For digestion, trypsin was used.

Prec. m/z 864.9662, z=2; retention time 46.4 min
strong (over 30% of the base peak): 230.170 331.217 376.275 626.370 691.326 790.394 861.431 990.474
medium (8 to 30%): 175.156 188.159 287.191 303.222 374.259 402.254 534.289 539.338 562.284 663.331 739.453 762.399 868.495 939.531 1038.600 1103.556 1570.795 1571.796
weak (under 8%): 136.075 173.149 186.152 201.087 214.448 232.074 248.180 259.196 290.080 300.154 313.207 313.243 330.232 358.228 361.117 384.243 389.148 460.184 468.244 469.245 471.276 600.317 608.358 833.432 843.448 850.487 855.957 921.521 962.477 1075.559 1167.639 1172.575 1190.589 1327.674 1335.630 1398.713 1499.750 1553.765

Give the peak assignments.
y1 +K(tmt) at 376.275 | y2 +Y at 539.338 | y3 +S at 626.370 | y4 +I at 739.453 | y5 +E at 868.495 | y6 +A at 939.531 | y7 +V at 1038.600 | y8 +E at 1167.639 | y9 +C(cam) at 1327.674 | y10 +A at 1398.713 | b1 +(tmt)-T at 331.217 | b2 +A at 402.254 | b3 +C(cam) at 562.284 | b4 +E at 691.326 | b5 +V at 790.394 | b6 +A at 861.431 | b7 +E at 990.474 | b8 +I at 1103.556 | b9 +S at 1190.589 | y3-H2O at 608.358 | y5-H2O at 850.487 | y6-H2O at 921.521 | b2-H2O at 384.243 | b9-H2O at 1172.575 | b10-H2O at 1335.630 | a1 at 303.222 | a2 at 374.259 | a3 at 534.289 | a4 at 663.331 | a5 at 762.399 | a6 at 833.432 | a7 at 962.477 | a8 at 1075.559 | prec-H2O 2+ at 855.957 | AE internal at 201.087 | AC(cam) internal at 232.074 | C(cam)E internal at 290.080 | EVA internal at 300.154 | AC(cam)E internal at 361.117 | C(cam)EV internal at 389.148 | AC(cam)EV internal at 460.184 | Imm-Y at 136.075 | whole tag at 230.170

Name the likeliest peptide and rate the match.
{"(tmt)-TAC(cam)EVAEISYK(tmt)": "99%"}